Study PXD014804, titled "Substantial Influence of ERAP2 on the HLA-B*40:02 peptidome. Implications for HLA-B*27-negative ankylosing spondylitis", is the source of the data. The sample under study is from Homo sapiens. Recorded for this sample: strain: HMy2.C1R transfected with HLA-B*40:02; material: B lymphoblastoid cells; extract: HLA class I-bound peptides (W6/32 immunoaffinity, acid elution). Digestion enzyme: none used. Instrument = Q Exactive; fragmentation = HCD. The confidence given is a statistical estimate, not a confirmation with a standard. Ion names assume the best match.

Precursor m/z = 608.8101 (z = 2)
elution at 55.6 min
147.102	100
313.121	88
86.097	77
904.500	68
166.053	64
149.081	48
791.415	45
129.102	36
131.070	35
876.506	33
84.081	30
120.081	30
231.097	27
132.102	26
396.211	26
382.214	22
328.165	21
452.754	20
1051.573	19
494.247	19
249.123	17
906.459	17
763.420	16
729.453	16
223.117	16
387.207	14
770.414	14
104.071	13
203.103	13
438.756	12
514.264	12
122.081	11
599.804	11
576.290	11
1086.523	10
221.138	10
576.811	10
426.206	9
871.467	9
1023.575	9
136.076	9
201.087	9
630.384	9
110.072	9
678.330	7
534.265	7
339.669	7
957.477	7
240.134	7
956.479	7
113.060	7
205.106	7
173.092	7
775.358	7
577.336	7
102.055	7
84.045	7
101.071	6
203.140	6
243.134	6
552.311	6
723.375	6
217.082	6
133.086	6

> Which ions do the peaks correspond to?
166.053 -> y1 +M[Oxidation], 313.121 -> y2 +F, 426.206 -> y3 +I, 723.375 -> y6 +PSI, 494.247 -> b4, 678.330 -> b6 +PS, 339.669 -> b6^2+, 791.415 -> b7 +I, 396.211 -> b7^2+, 904.500 -> b8 +I, 452.754 -> b8^2+, 1051.573 -> b9 +F, 249.123 -> y2-CH4SO, 387.207 -> b7-H2O^2+, 763.420 -> a7, 876.506 -> a8, 1023.575 -> a9, 576.811 -> precursor-CH4SO^2+, 599.804 -> precursor-H2O^2+, 84.045 -> imm(E-H2O), 86.097 -> imm(L/I), 102.055 -> imm(E), 110.072 -> imm(H), 120.081 -> imm(F)

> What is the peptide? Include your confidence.
REHAPSIIFM[Oxidation], probability 99%

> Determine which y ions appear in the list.
y1, y2, y3 and y6.

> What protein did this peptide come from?
26S proteasome regulatory subunit 8 (PSMC5, P62195), residues 239 to 248.

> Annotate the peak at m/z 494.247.
The peak at m/z 494.247 comes from b4, that is, the first 4 residues (REHA), charge 1+.